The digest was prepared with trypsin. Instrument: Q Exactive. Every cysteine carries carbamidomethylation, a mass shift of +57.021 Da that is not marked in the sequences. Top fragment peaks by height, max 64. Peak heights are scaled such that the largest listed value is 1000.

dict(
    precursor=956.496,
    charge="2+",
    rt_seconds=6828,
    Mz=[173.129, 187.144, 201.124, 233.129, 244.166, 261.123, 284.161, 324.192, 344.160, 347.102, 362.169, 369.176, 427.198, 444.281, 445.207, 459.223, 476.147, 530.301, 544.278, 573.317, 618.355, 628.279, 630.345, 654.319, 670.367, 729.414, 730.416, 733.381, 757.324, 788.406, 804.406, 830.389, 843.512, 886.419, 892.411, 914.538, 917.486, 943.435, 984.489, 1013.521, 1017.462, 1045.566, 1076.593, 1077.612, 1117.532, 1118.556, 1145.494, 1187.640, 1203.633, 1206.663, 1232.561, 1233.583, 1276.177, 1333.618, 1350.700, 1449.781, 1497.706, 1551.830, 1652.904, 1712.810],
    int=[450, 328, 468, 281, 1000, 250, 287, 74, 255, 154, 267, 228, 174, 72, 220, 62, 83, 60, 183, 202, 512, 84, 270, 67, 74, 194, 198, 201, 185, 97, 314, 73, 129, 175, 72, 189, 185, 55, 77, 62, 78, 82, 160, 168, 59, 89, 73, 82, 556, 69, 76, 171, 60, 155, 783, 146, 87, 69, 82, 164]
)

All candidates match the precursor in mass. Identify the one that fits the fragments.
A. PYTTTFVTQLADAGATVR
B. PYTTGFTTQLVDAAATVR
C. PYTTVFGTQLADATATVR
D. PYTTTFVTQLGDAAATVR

Select C (PYTTVFGTQLADATATVR).

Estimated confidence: 0.99
Ions assigned:
- y6, 618.36
- y7, 733.38
- y10, 1045.57
- y12, 1203.63
- y13, 1350.70
- y14, 1449.78
- b2, 261.12
- b3, 362.17
- b3-H2O, 344.16
- b4-H2O, 445.21
- b5-H2O, 544.28
- a2, 233.13